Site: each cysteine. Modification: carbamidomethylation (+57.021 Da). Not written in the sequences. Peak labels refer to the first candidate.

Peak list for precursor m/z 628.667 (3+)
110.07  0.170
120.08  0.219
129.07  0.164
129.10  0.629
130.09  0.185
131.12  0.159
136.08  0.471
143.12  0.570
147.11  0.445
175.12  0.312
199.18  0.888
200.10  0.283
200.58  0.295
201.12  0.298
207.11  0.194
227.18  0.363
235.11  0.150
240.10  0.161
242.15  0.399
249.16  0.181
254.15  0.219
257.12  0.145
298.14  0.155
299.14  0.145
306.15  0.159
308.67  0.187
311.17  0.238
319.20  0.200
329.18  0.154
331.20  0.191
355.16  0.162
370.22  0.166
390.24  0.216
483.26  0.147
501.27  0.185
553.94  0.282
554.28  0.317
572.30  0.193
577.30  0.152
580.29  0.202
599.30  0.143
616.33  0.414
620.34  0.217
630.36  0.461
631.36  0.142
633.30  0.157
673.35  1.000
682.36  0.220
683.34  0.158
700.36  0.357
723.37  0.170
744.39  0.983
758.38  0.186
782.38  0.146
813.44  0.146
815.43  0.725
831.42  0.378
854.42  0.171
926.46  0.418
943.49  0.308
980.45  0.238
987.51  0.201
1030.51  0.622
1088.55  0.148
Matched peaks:
m/z 147.11: y1 +K
m/z 319.20: y3 +TA
m/z 390.24: y4 +A
m/z 616.33: y6 +PE
m/z 308.67: y6^2+
m/z 673.35: y7 +G
m/z 744.39: y8 +A
m/z 815.43: y9 +A
m/z 943.49: y10 +Q
m/z 201.12: b2 +LS
m/z 329.18: b3 +Q
m/z 501.27: b5 +TA
m/z 572.30: b6 +A
m/z 700.36: b7 +Q
m/z 813.44: b8 +L
m/z 129.10: y1-18
m/z 130.09: y1-17
m/z 599.30: y6-17
m/z 926.46: y10-17
m/z 311.17: b3-18
m/z 483.26: b5-18
m/z 682.36: b7-18
m/z 200.10: internal AAG
m/z 298.14: internal PEA
m/z 355.16: internal AGPE
ID: LSQTAAQLQQAAGPEATAK (0.99)
Molecular formula: C79H134N24O29 | Monoisotopic mass: 1882.9749 Da | Intensity explained: 45% | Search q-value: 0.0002 | Precursor neutral mass: 1882.979 Da | Residues whose order the peaks leave open: L1-S2, T4-A5, P14-E15, T17-A18

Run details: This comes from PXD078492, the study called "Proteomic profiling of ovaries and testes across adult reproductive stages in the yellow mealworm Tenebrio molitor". Biological source: Tenebrio molitor. The study profiles the proteomes of adult yellow mealworm gonads to follow reproductive ageing. Ovaries and testes were taken from one eclosion cohort at 1, 20 and 50 days after eclosion: newly emerged adults, peak oviposition and post-peak. Conditions of this sample: material: ovary; time: 1 days post-eclosion. Proteins were digested with trypsin. Instrument used: Q Exactive HF. Fragmentation used: HCD.